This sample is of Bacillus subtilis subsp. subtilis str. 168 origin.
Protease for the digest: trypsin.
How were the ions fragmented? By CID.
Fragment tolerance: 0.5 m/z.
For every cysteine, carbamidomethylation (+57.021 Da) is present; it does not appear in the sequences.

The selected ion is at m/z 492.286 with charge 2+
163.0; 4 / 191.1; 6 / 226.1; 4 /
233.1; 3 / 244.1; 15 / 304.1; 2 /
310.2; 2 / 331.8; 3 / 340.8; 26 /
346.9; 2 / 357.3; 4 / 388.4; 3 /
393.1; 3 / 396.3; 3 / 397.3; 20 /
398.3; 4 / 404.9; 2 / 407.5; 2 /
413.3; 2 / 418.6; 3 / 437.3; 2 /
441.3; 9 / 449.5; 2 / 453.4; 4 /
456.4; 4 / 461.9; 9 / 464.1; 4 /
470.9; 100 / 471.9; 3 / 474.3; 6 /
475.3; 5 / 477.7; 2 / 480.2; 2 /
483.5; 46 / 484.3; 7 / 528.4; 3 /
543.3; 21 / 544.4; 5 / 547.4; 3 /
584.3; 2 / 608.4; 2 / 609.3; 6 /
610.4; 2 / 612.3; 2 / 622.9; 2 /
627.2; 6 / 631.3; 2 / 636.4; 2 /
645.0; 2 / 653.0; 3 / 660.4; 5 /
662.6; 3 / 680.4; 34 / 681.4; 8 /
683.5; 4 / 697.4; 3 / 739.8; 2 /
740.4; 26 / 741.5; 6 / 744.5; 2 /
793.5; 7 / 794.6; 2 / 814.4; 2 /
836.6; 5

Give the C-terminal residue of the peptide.
K, that is, lysine.

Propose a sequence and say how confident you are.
{"[Carbamyl]-FIHSVLPK": "85%"}

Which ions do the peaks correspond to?
483.5 -> p-H2O++ | 680.4 -> y6+ | 340.8 -> y6++ | 740.4 -> b6+ | 543.3 -> y5+ | 397.3 -> y7++ | 244.1 -> y2+ | 441.3 -> b3+ | 681.4 -> y6+ 13C | 793.5 -> y7+ | 191.1 -> b1+ | 741.5 -> b6+ 13C | 609.3 -> b5-H2O+ | 544.4 -> y5+ 13C | 357.3 -> y3+ | 226.1 -> y2-H2O+ | 456.4 -> y4+ | 163.0 -> a1+ | 528.4 -> b4+ | 304.1 -> b2+ | 610.4 -> b5-H2O+ 13C | 794.6 -> y7+ 13C

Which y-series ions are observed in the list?
y2, y3, y4, y5, y6 and y7.